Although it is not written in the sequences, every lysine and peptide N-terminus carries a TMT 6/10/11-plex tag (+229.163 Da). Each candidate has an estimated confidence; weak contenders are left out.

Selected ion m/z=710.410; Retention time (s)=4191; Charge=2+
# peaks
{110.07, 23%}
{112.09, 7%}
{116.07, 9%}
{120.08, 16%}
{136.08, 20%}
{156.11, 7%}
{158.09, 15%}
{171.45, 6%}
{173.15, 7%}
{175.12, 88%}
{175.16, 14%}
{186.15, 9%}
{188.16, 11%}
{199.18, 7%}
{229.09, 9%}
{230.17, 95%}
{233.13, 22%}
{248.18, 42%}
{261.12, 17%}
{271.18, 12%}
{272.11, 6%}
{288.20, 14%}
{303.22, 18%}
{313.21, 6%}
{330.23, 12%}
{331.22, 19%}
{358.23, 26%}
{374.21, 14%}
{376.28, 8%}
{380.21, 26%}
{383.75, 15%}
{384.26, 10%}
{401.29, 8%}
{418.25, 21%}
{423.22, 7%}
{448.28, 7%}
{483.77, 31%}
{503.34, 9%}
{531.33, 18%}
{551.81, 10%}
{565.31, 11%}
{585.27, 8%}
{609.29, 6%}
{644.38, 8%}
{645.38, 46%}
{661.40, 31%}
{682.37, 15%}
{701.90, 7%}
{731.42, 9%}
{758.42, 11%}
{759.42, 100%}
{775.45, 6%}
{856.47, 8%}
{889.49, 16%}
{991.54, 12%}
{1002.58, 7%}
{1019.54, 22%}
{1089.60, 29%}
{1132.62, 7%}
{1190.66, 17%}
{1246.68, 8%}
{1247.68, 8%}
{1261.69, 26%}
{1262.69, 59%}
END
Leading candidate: TSLNNPYIIR, probability 0.99
Formula: C61[13C]4H107N16[15N]O18; Monoisotopic mass: 1418.8085 Da; Matched intensity: 61%; Backbone bonds with an ion: 9 of 9; Protein match: Ribonuclease P protein subunit p38 (RPP38, P78345); Position in protein: 23-32
What each peak is: {"175.12": "y1", "288.20": "y2", "401.29": "y3", "661.40": "y5", "775.45": "y6", "889.49": "y7", "1002.58": "y8", "1089.60": "y9", "331.22": "b1", "418.25": "b2", "531.33": "b3", "645.38": "b4", "759.42": "b5", "856.47": "b6", "1019.54": "b7", "1132.62": "b8", "158.09": "y1-NH3", "271.18": "y2-NH3", "384.26": "y3-NH3", "644.38": "y5-NH3", "758.42": "y6-NH3", "303.22": "a1", "503.34": "a3", "731.42": "a5", "991.54": "a7", "701.90": "prec-NH3^2+", "229.09": "internal-NN", "233.13": "internal-PY-CO", "261.12": "internal-PY", "374.21": "internal-PYI", "112.09": "imm R-NH3", "136.08": "imm Y", "230.17": "cleaved tag"}

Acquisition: Sample: Homo sapiens. The sample: strain: HUDEP2; material: cells; mixed conditions: wild type and HBB knockout. Proteins were proteolysed with trypsin. Spectra were recorded on LTQ Orbitrap using HCD fragmentation.